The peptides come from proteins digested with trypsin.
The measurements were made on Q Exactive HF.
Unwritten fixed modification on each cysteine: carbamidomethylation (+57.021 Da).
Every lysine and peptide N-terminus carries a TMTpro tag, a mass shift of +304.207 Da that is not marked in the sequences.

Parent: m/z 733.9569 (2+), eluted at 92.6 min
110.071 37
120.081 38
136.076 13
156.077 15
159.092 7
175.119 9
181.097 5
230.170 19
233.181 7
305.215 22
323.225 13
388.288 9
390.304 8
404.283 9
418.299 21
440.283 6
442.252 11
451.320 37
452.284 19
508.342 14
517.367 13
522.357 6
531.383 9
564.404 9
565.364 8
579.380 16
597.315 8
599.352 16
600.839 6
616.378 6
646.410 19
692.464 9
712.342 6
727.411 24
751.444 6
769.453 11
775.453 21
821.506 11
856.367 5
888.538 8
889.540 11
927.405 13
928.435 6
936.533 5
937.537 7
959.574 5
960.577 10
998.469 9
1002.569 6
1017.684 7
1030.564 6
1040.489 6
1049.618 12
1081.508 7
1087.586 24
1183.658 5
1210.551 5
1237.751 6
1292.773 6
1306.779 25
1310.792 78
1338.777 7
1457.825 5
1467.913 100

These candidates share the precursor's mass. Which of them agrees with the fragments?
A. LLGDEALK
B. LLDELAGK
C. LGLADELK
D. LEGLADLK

LLDELAGK, option B. b and y ions that find a matching peak: 6 for A, 13 for B, 4 for C and 4 for D.

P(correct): 99%
Peak labels: 305.215 = whole tag, 390.304 = a1, 418.299 = b1, 451.320 = y1, 508.342 = y2, 531.383 = b2, 579.380 = y3, 646.410 = b3, 692.464 = y4, 775.453 = b4, 821.506 = y5, 888.538 = b5, 936.533 = y6, 959.574 = b6, 1049.618 = y7
Looks chimeric with: FFQPTEM[Oxidation]ASQDFFQR (3+, m/z 733.69): 175.119 = y1, 597.315 = y4, 599.352 = b2, 712.342 = y5, 727.411 = b3, 998.469 = y8